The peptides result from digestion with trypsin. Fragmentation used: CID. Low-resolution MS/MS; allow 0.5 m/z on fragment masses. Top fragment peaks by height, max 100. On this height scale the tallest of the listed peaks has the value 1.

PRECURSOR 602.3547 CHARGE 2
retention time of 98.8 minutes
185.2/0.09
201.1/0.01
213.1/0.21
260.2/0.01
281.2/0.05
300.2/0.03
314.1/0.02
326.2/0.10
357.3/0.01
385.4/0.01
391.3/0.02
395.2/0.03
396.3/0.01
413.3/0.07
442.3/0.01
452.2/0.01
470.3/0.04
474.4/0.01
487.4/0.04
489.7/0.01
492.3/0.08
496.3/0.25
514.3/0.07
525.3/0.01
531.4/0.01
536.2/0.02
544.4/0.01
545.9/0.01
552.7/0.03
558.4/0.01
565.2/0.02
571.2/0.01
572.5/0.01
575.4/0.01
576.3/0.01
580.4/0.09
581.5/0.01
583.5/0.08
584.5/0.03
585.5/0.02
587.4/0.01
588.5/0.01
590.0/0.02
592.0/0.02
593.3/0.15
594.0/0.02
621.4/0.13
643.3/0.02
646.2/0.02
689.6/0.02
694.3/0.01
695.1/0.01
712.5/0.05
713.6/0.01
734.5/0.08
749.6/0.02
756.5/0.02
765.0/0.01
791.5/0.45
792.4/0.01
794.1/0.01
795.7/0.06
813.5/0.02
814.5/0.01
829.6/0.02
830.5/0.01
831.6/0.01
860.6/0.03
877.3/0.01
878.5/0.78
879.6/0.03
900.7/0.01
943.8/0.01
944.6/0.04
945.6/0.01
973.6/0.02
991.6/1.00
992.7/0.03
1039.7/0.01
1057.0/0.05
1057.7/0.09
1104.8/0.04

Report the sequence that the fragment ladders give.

From precursor m/z 602.3547 and charge 2+, the neutral mass comes to 1202.695 Da.

y series | from C-terminus | start H2O + H+ (19.018):
y? 492.3: +473.3 = a gap (residues unknown)
y? 621.4: +129.1 = E
y? 734.5: +113.1 = L/I
y? 791.5: +57.0 = G
y? 878.5: +87.0 = S
y? 991.6: +113.1 = L/I
y? 1104.8: +113.2 = L/I
Intact peptide (MH+) less the final y ion: 98.9 = V

b-ion series, N-terminus onward, starting at 1.007 (a proton):
b2 213.1: +212.1 = a gap that fits D + P, or L/I + V (order open)
b3 326.2: +113.1 = L/I
b4 413.3: +87.1 = S
b5 470.3: +57.0 = G
b6 583.5: +113.2 = L/I
b7 712.5: +129.0 = E
b9 944.6: +232.1 = a gap that fits M + T (order open)
b10 1057.7: +113.1 = L/I
Taking water and the last b ion from MH+ leaves 128.0 = K/Q

Putting the steps together: VLLSGLE<gap 232.1>L(K/Q). This is not a full sequence. Leu and Ile weigh the same, so both are written L.

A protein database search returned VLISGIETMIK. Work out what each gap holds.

232.1 Da is TM, whose residues add up to 232.088.
Its calculated mass is 1202.694 Da, and the precursor gives 1202.695.

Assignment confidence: secure, 99%
What each peak is: y4 = 492.3, y5 = 621.4, y6 = 734.5, y7 = 791.5, y8 = 878.5, y9 = 991.6, y9(2+) = 496.3, y10 = 1104.8, b2 = 213.1, b3 = 326.2, b4 = 413.3, b5 = 470.3, b6 = 583.5, b7 = 712.5, b9 = 944.6, b10 = 1057.7, y8-H2O = 860.6, y9-H2O(2+) = 487.4, b4-H2O = 395.2, a2 = 185.2, prec-H2O(2+) = 593.3, b4-H2O isotope = 396.3, b6 isotope = 584.5, b7 isotope = 713.6, y7 isotope = 792.4, y8 isotope = 879.6, b9 isotope = 945.6, y9 isotope = 992.7